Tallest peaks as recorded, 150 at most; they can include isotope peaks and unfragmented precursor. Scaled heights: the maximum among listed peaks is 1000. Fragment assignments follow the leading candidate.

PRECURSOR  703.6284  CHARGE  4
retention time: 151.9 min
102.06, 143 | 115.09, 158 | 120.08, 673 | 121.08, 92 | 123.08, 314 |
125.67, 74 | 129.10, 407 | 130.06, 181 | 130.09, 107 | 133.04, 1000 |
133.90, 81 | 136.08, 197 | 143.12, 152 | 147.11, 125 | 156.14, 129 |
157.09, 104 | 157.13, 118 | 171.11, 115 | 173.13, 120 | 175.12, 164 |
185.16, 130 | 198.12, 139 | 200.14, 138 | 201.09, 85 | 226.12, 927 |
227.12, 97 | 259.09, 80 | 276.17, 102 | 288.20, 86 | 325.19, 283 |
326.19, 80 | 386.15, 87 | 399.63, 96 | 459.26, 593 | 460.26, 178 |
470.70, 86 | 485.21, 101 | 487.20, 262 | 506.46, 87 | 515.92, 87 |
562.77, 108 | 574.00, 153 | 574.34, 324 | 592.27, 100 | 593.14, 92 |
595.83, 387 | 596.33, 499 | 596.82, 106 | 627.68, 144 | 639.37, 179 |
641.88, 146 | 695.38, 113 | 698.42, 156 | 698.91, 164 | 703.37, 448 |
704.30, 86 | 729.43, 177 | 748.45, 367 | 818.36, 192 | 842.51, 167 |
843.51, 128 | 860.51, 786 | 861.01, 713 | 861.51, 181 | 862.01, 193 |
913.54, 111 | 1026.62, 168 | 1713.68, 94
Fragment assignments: 102.06: immonium E | 129.10: y1-H2O | 130.09: y1-NH3 | 133.04: immonium C(cam) | 147.11: y1 | 325.19: int. PQV | 386.15: int. C[+57.0215]PQ | 459.26: y4 | 460.26: y4+i | 487.20: b5-H2O | 574.00: y17^3 | 574.34: y17^3+i | 641.88: y13^2 | 698.42: y14^2 | 703.37: prec^4 | 729.43: y7 | 818.36: b8 | 842.51: y8 | 843.51: y8+i | 860.51: y17^2 | 861.01: y17^2+i | 861.51: y17^2+2i | 862.01: y17^2+3i | 913.54: y9 | 1026.62: y10
What it could be:
- MSASQLEALC[+57.0215]PQVINAALALAAKPQSK via the M+1 peak (confidence 90%)
Molecular formula: C121H208N34O38S2; Intensity explained: 49%; Stretches of unproven order: M1-A8, L9-C10, P11-V13, N15-A17, A21-K23, P24-S26

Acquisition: In terms of species, the sample is from Homo sapiens. The sample: strain: primary erythroid progenitor (CFU-E) cells; material: whole cell lysate; clinical group: healthy donor; treatment: unstimulated, growth factor deprived; method: label-free LC-MS/MS, Q Exactive. Digestion of the proteins employed trypsin. Fragmentation type: HCD.